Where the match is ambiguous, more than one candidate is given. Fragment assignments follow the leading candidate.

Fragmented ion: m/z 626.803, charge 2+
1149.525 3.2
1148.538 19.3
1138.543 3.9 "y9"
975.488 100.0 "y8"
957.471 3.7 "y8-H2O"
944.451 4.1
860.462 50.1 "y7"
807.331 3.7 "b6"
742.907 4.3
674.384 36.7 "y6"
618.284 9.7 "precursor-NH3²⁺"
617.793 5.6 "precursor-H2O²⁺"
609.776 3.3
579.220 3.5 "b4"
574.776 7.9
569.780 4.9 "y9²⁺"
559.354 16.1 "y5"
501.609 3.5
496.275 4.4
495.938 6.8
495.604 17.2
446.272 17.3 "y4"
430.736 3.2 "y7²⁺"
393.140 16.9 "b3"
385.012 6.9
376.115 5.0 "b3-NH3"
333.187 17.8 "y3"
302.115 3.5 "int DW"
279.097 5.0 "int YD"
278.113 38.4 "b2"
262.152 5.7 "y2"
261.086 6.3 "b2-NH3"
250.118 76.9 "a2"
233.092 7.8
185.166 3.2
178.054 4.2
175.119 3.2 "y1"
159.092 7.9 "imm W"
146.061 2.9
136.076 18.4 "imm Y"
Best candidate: NYDWDLLASR
Conf.: high, 99%
Modified residues: none
Source protein: Pre-mRNA-splicing factor cwf10 (cwf10, O94316)
Location: 735-744
Measured neutral mass: 1251.591 Da

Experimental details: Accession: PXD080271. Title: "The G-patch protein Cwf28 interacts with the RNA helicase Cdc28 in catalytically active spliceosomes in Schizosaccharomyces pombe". The analysed material came from Schizosaccharomyces pombe. Tandem affinity purification of Cwf28-TAP complexes; DTT reduction, iodoacetamide alkylation, overnight trypsin digestion, C18 microtip cleanup; nanoLC C18 60-min gradient on Orbitrap Elite, DDA Top15 HCD; technical duplicates; MaxQuant iBAQ. Sample details: strain: h- cwf28-TAP::KanMX4; genotype: Cwf28 C-terminally TAP-tagged; material: tandem affinity purification eluate from cells; treatment: bait: Cwf28-TAP; medium: YE + 5S, 32 °C; extract: tandem affinity purification, tryptic digest. Proteolysis was carried out with trypsin. Instrument and fragmentation method: LTQ Orbitrap Elite, HCD.